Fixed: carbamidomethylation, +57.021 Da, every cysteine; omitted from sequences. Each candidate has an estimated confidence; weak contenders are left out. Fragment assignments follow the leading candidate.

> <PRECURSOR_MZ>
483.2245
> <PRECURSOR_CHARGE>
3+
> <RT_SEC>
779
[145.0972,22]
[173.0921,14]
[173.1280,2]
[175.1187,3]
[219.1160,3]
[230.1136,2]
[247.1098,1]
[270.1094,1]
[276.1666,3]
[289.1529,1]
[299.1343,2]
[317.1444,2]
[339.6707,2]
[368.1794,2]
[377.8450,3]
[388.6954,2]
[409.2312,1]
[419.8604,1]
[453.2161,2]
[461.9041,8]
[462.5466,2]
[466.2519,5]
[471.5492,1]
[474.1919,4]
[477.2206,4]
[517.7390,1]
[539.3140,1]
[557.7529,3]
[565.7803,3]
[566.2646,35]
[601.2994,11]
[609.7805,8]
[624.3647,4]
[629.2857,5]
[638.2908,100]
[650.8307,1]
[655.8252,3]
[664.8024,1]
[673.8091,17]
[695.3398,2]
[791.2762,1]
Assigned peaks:
a2 145.0972
b2 173.0921
y1 175.1187
b3 230.1136
a4 289.1529
b4-H2O 299.1343
b4 317.1444
y6²⁺ 388.6954
y7²⁺ 453.2161
prec-H2O³⁺ 477.2206
y8²⁺ 517.7390
y9-NH3²⁺ 557.7529
y9²⁺ 566.2646
y10²⁺ 609.7805
y11-H2O²⁺ 629.2857
y11²⁺ 638.2908
y12-H2O²⁺ 664.8024
y12²⁺ 673.8091
Potential peptides:
1. TAGSPEECGEVRR | 99%
Modifications: only the fixed ones
Calculated monoisotopic mass: 1446.6521 Da
Error: -0.3 ppm
Share of listed intensity explained: 77%
Bonds covered: 8 of 12
Neutral mass: 1446.652 Da
Residues the ladder does not order: C8-R12

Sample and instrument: Recorded for this sample: run type: standard. Fragmentation: HCD. The sample consists of synthetic peptides.